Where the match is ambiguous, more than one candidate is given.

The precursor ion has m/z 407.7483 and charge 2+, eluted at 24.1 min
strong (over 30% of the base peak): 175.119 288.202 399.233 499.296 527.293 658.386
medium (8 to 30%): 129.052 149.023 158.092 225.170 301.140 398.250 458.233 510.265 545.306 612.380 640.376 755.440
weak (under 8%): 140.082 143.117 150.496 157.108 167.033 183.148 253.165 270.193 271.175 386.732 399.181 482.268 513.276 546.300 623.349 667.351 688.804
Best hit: RVAAELR, 0.55
Measured neutral mass: 813.482 Da
Peaks accounted for: 157.108 -> y1-H2O+ | 158.092 -> y1-NH3+ | 175.119 -> y1+ | 270.193 -> y2-H2O+ | 271.175 -> y2-NH3+ | 288.202 -> y2+ | 398.250 -> b4+ | 399.233 -> precursor-NH3++ | 499.296 -> a5+ | 510.265 -> b5-NH3+ | 527.293 -> b5+ | 612.380 -> a6+ | 623.349 -> b6-NH3+ | 640.376 -> b6+ | 658.386 -> y6+

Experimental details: Digestion enzyme: trypsin. The instrument was Q Exactive, and the fragmentation method was HCD.